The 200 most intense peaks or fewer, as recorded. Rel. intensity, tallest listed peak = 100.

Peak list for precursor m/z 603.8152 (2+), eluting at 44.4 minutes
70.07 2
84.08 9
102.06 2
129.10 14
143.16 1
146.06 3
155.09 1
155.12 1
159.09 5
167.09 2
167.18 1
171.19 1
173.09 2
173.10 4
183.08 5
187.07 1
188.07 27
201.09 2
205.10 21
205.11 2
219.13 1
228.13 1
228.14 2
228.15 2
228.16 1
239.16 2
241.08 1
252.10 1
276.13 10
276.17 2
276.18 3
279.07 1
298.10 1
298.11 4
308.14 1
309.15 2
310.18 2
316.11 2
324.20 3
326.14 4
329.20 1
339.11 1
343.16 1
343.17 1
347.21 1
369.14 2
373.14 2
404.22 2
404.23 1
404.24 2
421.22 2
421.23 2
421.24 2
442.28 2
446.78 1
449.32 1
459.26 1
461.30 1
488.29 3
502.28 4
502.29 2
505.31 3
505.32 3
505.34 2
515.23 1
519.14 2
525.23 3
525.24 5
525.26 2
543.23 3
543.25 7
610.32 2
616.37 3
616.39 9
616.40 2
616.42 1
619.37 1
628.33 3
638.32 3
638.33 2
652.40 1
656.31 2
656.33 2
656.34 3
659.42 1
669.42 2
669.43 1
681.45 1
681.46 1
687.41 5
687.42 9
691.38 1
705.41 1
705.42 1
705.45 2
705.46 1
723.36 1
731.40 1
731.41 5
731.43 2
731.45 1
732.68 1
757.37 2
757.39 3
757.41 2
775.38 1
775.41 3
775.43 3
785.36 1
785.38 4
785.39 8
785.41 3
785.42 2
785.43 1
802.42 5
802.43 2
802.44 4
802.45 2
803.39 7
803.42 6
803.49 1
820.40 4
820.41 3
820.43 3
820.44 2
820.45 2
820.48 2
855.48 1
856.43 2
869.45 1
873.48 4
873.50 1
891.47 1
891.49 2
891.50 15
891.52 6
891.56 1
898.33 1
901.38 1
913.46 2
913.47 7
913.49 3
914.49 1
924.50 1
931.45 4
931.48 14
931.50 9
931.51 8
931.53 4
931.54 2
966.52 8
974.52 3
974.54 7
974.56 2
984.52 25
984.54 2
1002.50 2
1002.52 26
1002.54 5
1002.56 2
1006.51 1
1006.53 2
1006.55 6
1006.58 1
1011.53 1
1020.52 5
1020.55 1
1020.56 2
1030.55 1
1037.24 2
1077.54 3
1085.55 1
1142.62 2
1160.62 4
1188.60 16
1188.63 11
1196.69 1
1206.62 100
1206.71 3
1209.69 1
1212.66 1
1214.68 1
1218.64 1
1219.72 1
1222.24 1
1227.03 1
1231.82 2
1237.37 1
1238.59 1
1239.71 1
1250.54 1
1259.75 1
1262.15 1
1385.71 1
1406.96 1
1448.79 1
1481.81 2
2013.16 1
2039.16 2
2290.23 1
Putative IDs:
  EADARIFKAW (prob. 99%)
Calculated mass: 1205.6193 Da; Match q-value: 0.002; Species: Homo sapiens; Residues the ladder does not order: E1-A2
Fragment ions: 102.06 a1; 159.09 immonium W; 173.10 a2; 183.08 b2-H2O; 201.09 b2; 205.10 y1; 276.13 y2; 298.10 b3-H2O; 316.11 b3; 343.17 internal DAR; 369.14 b4-H2O; 404.23 y3; 525.24 b5-H2O; 543.25 b5; 638.33 b6-H2O; 656.33 b6; 785.39 b7-H2O; 820.48 y6; 891.52 y7; 913.49 b8-H2O; 914.49 b8-H2O 13C; 931.50 b8; 974.54 a9; 984.52 b9-H2O; 1002.54 b9; 1006.55 y8; 1206.62 precursor

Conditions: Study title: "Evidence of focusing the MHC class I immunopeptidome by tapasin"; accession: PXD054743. Organism: Homo sapiens. Recorded for this sample: strain: LCL 721.220; material: B-lymphoblast cell line; genotype: HLA-B*44:02 with tapasin; extract: MHC class I immunoaffinity purified peptides, acid eluted; fraction: 2. The samples were not digested with a protease. The peptides were measured on TripleTOF 5600.